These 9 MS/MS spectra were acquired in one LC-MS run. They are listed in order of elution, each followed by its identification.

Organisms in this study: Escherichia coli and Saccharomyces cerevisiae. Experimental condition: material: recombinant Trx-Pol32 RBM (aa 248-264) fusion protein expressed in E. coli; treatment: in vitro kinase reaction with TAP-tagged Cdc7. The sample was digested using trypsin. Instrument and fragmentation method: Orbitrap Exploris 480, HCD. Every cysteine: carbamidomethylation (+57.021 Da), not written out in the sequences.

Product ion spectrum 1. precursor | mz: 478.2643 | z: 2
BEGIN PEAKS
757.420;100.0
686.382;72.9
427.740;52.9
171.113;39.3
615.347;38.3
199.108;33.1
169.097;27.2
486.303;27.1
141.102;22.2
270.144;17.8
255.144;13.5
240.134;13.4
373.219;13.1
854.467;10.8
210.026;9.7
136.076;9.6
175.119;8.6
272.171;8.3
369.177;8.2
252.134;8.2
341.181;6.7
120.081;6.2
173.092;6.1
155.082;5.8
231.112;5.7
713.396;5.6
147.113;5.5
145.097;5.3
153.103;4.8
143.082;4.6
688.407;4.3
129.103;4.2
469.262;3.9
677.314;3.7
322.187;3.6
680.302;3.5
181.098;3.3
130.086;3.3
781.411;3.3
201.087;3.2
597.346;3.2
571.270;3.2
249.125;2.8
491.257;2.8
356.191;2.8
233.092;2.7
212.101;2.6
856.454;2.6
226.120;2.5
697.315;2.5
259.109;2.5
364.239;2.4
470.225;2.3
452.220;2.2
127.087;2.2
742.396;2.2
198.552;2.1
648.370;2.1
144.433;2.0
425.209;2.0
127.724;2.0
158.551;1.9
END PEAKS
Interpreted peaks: {"175.119": "y1", "272.171": "y2", "373.219": "y3", "486.303": "y4", "615.347": "y5", "686.382": "y6", "757.420": "y7", "854.467": "y8", "427.740": "y8²⁺", "199.108": "b2", "270.144": "b3", "341.181": "b4", "470.225": "b5", "781.411": "b8", "255.144": "y2-NH3", "356.191": "y3-NH3", "181.098": "b2-H2O", "252.134": "b3-H2O", "171.113": "a2", "469.262": "parent-H2O²⁺", "141.102": "PA-CO internal", "143.082": "AA internal", "169.097": "PA internal", "173.092": "AE-CO internal", "201.087": "AE internal", "240.134": "PAA internal", "369.177": "PAAE internal"}
Sequence: TPAAEITPR
Est. probability: 0.99
Other possibilities: none in contention
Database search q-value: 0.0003 | Protein match: Spermidine/putrescine import ATP-binding protein PotA (potA, P69876) | Neutral mass: 954.514 Da | Order taken from the database: none

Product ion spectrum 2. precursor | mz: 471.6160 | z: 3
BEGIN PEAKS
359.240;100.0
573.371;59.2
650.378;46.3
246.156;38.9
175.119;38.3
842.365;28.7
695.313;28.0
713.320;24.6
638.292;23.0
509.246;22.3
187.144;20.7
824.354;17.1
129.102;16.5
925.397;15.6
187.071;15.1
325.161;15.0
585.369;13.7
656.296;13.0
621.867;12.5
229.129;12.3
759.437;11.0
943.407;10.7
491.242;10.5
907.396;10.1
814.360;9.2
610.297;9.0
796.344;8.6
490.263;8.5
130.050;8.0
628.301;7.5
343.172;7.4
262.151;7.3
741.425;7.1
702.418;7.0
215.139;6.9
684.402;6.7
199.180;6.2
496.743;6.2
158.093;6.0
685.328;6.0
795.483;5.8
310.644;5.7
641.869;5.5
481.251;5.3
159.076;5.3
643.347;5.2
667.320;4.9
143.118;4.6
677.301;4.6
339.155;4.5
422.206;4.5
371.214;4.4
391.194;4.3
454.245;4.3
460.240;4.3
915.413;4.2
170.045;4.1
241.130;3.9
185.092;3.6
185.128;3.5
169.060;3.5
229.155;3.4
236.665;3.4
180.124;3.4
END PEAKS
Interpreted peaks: {"175.119": "y1", "262.151": "y2", "391.194": "y3", "490.263": "y4", "621.867": "y11²⁺", "650.378": "y12²⁺", "795.483": "b8", "158.093": "y1-NH3", "641.869": "y12-NH3²⁺", "481.251": "b5-NH3", "241.130": "b5-NH3²⁺", "143.118": "a2"}
Sequence: IGNGRILAKVESR
Est. probability: 0.99
Other possibilities: none in contention
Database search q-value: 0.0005 | Protein match: Cysteine synthase A (cysK, P0ABK6) | Neutral mass: 1411.826 Da | Order taken from the database: N3-A8
Looks chimeric with: EGRPSEGETLIAR [z=3] - b2 187.071, y2 246.156, b3 343.172, y3 359.240, y5 573.371, b6 656.296, y6 702.418, b7 713.320, y7 759.437, b8 842.365, b9 943.407

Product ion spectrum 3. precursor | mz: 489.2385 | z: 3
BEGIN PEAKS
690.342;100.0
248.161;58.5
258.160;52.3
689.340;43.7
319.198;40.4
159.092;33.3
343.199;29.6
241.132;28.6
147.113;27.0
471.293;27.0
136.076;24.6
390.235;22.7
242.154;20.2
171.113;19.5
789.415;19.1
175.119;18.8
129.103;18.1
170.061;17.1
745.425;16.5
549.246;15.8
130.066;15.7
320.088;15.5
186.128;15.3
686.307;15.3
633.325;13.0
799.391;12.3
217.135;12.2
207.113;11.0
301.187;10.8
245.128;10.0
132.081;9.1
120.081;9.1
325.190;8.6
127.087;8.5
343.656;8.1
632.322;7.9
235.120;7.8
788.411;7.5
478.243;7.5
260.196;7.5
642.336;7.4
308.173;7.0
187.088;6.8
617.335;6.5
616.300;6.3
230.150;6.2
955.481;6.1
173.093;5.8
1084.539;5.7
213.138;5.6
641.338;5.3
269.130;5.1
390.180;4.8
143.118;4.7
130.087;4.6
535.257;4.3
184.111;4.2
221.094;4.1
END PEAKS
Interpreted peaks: {"175.119": "y1", "549.246": "y4", "686.307": "y5", "343.656": "y5²⁺", "799.391": "y6", "955.481": "y8", "478.243": "y8²⁺", "616.300": "y10²⁺", "235.120": "b2", "120.081": "immonium F"}
Sequence: HPFEGVLHNMER
Est. probability: 0.90
Other possibilities: none in contention
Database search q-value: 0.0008 | Protein match: UvrABC system protein A (uvrA, Q8X5U9) | Neutral mass: 1464.694 Da | Order taken from the database: H1-P2, F3-E4, G5-V6, N9-E11

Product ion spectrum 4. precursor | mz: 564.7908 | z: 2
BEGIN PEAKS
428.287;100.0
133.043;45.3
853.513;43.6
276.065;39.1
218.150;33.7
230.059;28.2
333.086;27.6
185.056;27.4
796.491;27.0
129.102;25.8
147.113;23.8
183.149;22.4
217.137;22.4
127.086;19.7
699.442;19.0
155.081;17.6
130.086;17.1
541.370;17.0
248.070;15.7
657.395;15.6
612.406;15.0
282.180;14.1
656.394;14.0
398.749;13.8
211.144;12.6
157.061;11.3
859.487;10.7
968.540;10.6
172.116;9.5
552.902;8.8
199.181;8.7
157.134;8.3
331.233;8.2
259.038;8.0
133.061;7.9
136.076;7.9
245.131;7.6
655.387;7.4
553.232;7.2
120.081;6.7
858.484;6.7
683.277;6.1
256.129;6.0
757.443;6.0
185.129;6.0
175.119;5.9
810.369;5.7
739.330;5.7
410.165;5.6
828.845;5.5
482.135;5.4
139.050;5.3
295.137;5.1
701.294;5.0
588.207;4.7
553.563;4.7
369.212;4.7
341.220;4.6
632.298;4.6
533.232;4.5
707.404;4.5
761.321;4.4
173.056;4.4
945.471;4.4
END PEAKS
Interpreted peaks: {"147.113": "y1", "218.150": "y2", "331.233": "y3", "428.287": "y4", "541.370": "y5", "612.406": "y6", "699.442": "y7", "796.491": "y8", "398.749": "y8²⁺", "853.513": "y9", "968.540": "y10", "276.065": "b2", "333.086": "b3", "588.207": "b6", "701.294": "b7", "129.102": "y1-H2O", "130.086": "y1-NH3", "341.220": "y7-H2O²⁺", "683.277": "b7-H2O", "133.043": "a1", "248.070": "a2", "127.086": "GP-CO internal", "155.081": "GP internal", "157.134": "AL-CO internal", "173.056": "DG internal", "183.149": "LP-CO internal", "185.129": "AL internal", "211.144": "LP internal", "256.129": "PSA internal", "282.180": "ALP internal", "369.212": "PSAL internal"}
Sequence: CDGPSALPLAK
Est. probability: 0.99
Other possibilities: none in contention
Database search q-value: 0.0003 | Protein match: 2-dehydro-3-deoxyphosphooctonate aldolase (kdsA, Q8XDE7) | Neutral mass: 1127.567 Da | Order taken from the database: none

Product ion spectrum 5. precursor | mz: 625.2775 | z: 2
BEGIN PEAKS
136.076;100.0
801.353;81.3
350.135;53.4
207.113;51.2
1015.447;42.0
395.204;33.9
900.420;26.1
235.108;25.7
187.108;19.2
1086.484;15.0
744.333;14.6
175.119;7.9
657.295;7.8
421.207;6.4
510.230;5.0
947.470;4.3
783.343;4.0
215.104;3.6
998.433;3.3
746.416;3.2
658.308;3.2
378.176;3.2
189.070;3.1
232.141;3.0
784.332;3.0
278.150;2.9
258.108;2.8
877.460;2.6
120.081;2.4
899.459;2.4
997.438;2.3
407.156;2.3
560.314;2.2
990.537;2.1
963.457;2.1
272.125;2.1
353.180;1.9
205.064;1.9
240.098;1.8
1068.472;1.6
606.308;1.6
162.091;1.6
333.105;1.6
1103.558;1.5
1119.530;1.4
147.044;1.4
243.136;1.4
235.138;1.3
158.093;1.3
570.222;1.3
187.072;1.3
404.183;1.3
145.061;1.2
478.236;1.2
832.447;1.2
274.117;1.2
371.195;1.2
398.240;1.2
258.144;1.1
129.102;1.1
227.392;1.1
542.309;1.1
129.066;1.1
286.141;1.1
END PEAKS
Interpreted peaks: {"175.119": "y1", "232.141": "y2", "395.204": "y3", "510.230": "y4", "657.295": "y5", "744.333": "y6", "801.353": "y7", "900.420": "y8", "1015.447": "y9", "1086.484": "y10", "235.108": "b2", "350.135": "b3", "158.093": "y1-NH3", "378.176": "y3-NH3", "783.343": "y7-H2O", "784.332": "y7-NH3", "997.438": "y9-H2O", "1068.472": "y10-H2O", "207.113": "a2", "145.061": "GS internal", "187.072": "AD internal", "187.108": "DV-CO internal", "215.104": "DV internal", "272.125": "DVG internal", "286.141": "ADV internal", "407.156": "GSFD internal", "120.081": "immonium F", "136.076": "immonium Y"}
Sequence: YADVGSFDYGR
Est. probability: 0.99
Other possibilities: none in contention
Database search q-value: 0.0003 | Protein match: Outer membrane porin F (ompF, P02931) | Neutral mass: 1248.540 Da | Order taken from the database: none

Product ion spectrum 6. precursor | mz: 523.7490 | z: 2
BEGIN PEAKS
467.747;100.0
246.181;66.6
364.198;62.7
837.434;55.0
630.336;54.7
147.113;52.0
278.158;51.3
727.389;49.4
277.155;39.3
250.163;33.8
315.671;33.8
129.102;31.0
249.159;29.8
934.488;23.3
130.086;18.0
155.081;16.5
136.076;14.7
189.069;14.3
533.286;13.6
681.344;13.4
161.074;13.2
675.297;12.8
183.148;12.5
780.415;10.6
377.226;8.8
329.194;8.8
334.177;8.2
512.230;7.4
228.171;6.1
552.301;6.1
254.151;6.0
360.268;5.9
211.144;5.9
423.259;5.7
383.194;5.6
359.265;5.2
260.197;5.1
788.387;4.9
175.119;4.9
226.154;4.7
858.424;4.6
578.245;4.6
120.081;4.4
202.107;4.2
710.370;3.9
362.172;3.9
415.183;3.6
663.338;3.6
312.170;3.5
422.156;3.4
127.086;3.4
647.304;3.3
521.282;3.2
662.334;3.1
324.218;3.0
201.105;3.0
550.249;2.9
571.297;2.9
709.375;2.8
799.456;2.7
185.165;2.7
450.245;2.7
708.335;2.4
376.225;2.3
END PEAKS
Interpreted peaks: {"175.119": "y1", "329.194": "y3", "533.286": "y5", "630.336": "y6", "315.671": "y6²⁺", "727.389": "y7", "364.198": "y7²⁺", "858.424": "y8", "189.069": "b2", "312.170": "y3-NH3", "161.074": "a2", "120.081": "immonium F"}
Sequence: GMMPPGFPGR
Est. probability: 0.99
Other possibilities: none in contention
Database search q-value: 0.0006 | Protein match: Signal recognition particle protein (ffh, P0AGD9) | Neutral mass: 1045.483 Da | Order taken from the database: G1-M2, G6-F7, P8-G9

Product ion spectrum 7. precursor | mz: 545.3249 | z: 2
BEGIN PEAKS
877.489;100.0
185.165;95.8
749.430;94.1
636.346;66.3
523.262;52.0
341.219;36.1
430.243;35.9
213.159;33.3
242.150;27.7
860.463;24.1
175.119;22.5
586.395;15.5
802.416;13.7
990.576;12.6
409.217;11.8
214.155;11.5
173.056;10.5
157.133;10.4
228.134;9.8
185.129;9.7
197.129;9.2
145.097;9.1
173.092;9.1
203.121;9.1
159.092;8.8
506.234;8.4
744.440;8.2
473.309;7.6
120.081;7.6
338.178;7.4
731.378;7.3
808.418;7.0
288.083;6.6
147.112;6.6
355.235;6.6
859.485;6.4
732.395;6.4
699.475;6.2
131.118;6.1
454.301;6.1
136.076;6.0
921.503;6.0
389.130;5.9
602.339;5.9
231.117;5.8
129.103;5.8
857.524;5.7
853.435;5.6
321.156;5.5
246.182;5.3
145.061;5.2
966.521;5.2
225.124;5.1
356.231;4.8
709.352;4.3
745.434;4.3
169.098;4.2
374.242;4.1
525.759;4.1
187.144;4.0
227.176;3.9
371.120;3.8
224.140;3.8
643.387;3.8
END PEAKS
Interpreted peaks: {"175.119": "y1", "338.178": "y2", "409.217": "y3", "523.262": "y4", "636.346": "y5", "749.430": "y6", "877.489": "y7", "990.576": "y8", "213.159": "b2", "341.219": "b3", "454.301": "b4", "321.156": "y2-NH3", "506.234": "y4-NH3", "860.463": "y7-NH3", "185.165": "a2", "214.155": "LQ-CO internal", "227.176": "LI internal", "228.134": "IN internal", "242.150": "LQ internal", "355.235": "LQL internal", "136.076": "immonium Y"}
Sequence: VLQLINAYR
Est. probability: 0.99
Other possibilities: none in contention
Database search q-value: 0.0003 | Protein match: 2-oxoglutarate dehydrogenase E1 component (sucA, P0AFG5) | Neutral mass: 1088.635 Da | Order taken from the database: none

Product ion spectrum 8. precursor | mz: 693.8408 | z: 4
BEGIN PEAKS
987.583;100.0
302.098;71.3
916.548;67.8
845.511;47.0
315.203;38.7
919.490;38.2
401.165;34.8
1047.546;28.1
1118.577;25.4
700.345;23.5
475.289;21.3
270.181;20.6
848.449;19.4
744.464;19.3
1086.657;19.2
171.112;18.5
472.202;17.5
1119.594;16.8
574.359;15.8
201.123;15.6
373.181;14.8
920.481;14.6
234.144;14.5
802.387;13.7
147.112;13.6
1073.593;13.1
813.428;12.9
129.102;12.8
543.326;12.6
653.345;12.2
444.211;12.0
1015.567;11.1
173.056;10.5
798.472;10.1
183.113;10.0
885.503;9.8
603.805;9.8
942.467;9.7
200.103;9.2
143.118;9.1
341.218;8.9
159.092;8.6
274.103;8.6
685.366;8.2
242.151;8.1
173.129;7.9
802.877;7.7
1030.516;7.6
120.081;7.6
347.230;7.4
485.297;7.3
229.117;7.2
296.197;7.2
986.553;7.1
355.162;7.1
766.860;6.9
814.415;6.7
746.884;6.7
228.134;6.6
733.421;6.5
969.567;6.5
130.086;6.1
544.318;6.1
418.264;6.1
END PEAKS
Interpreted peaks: {"147.112": "y1", "766.860": "y13²⁺", "700.345": "b6", "813.428": "b7", "942.467": "b8", "129.102": "y1-H2O", "130.086": "y1-NH3", "159.092": "immonium W"}
Sequence: MRPSLDIEQVATGEHWYGQQAVEK
Est. probability: 0.90
Other possibilities: none in contention
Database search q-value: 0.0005 | Protein match: Probable protease SohB (sohB, P0AG14) | Neutral mass: 2771.334 Da | Order taken from the database: M1-D6, Q9-A11, T12-E23

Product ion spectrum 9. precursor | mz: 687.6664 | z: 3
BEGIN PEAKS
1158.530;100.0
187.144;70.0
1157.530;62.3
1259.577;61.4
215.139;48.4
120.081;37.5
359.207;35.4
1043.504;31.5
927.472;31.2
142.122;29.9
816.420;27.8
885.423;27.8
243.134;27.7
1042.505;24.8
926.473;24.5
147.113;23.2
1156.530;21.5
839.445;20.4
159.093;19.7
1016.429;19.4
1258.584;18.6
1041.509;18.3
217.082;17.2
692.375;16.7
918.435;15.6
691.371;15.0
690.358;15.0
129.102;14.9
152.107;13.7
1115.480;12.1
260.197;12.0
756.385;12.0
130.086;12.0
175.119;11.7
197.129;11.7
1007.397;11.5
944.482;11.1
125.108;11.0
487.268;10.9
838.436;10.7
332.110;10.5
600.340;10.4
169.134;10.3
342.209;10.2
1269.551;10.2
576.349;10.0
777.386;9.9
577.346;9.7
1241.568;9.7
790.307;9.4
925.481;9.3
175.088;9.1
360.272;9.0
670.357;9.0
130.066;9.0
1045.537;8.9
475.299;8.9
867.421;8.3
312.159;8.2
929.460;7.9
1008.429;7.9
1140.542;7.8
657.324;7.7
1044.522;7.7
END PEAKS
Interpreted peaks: {"175.119": "y1", "359.207": "y3", "487.268": "y4", "600.340": "y5", "816.420": "y7", "944.482": "y8", "1045.537": "y9", "657.324": "b5", "756.385": "b6", "885.423": "b7", "670.357": "y6-NH3", "926.473": "y8-H2O", "867.421": "b7-H2O", "120.081": "immonium F"}
Sequence: HPQFFVEMTQESLQPSR
Est. probability: 0.99
Other possibilities: none in contention
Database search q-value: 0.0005 | Protein match: Undecaprenyl phosphate-alpha-4-amino-4-deoxy-L-arabinose arabinosyl transferase (arnT, Q8XDZ1) | Neutral mass: 2059.977 Da | Order taken from the database: H1-F5, E11-S12, P15-S16